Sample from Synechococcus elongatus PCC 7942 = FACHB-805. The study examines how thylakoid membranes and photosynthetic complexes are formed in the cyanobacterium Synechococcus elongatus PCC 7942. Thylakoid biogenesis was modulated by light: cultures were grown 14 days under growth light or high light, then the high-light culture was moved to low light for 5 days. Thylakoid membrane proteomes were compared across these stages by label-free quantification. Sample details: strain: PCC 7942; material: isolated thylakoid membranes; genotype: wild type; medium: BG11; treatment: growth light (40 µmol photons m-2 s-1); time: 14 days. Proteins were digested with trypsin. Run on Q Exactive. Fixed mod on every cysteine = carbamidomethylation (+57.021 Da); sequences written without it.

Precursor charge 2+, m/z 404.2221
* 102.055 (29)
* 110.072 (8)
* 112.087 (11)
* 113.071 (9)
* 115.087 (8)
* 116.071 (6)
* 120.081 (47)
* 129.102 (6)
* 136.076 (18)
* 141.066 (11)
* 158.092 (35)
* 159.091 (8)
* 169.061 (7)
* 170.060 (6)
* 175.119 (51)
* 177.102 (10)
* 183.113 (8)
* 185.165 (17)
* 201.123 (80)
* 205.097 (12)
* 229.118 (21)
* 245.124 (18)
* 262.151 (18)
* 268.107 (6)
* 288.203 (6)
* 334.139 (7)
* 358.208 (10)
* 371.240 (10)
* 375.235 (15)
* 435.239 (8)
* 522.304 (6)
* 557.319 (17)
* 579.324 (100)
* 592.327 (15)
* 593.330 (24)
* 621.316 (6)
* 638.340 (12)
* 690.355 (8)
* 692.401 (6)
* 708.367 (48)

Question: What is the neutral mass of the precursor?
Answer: From (m/z − 1.00728) × 2 we get 806.430 Da.

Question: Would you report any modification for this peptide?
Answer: No, there is none to report.

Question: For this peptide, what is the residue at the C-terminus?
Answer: R, arginine.

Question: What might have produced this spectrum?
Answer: VEGFLSR
How sure: confident
Close rivals: -

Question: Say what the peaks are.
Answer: {"102.055": "imm(E)", "112.087": "imm(R-NH3)", "120.081": "imm(F)", "158.092": "y1-NH3", "175.119": "y1", "177.102": "internal GF-CO", "201.123": "a2", "205.097": "internal GF", "229.118": "b2", "245.124": "y2-NH3", "262.151": "y2", "334.139": "internal EGF", "358.208": "y3-NH3", "375.235": "y3", "522.304": "y4", "579.324": "y5", "690.355": "y6-H2O", "708.367": "y6"}